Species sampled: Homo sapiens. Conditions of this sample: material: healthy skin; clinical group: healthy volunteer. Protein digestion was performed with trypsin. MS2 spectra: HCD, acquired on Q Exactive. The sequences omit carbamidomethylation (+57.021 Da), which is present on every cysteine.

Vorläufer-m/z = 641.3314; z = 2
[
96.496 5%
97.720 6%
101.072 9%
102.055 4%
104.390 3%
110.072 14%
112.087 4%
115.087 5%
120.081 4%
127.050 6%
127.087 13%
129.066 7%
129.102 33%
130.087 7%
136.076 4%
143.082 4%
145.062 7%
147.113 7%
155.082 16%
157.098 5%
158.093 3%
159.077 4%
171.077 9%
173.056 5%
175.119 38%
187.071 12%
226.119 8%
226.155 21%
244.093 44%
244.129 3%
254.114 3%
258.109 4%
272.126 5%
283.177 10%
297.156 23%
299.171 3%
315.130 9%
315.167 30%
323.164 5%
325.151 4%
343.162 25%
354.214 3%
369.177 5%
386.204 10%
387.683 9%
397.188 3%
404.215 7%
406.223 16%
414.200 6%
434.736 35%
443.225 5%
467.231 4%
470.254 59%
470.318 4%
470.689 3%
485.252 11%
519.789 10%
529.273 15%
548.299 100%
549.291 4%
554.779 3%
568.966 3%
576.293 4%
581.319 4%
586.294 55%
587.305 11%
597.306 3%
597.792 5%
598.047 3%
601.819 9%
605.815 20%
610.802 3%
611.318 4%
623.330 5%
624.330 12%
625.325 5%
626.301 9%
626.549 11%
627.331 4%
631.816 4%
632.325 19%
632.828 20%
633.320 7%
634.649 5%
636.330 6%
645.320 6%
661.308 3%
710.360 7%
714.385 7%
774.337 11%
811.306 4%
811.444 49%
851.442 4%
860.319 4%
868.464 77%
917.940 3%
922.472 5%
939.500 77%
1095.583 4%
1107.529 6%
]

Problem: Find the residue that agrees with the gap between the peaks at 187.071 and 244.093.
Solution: Gap of 57.022 observed, consistent with residue mass 57.021 for glycine (G).

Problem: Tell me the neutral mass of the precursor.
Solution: 1280.648 Da, which is the difference m/z − 1.00728 multiplied by 2.

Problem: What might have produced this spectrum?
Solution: ADGVAGPKGPAGER, high

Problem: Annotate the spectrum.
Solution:
m/z 175.119: y1 +R
m/z 529.273: y5
m/z 586.294: y6 +G
m/z 714.385: y7 +K
m/z 811.444: y8 +P
m/z 406.223: y8^2+
m/z 868.464: y9 +G
m/z 434.736: y9^2+
m/z 939.500: y10 +A
m/z 470.254: y10^2+
m/z 519.789: y11^2+ +V
m/z 1095.583: y12 +G
m/z 548.299: y12^2+
m/z 605.815: y13^2+ +D
m/z 187.071: b2 +AD
m/z 244.093: b3 +G
m/z 343.162: b4 +V
m/z 414.200: b5 +A
m/z 158.093: y1-NH3
m/z 851.442: y9-NH3
m/z 922.472: y10-NH3
m/z 325.151: b4-H2O
m/z 159.077: a2
m/z 315.167: a4
m/z 386.204: a5
m/z 632.325: precursor-H2O^2+
m/z 101.072: int AG-CO
m/z 127.087: int GP-CO
m/z 129.066: int AG
m/z 129.102: int GV-CO
m/z 145.062: int DG-CO
m/z 155.082: int GP
m/z 157.098: int GV
m/z 173.056: int DG
m/z 226.119: int AGP
m/z 226.155: int PK
m/z 258.109: int AGE
m/z 272.126: int DGV
m/z 283.177: int GPK
m/z 354.214: int AGPK
m/z 102.055: imm. E
m/z 112.087: imm. R-NH3
m/z 632.828: precursor-H2O^2+ 13C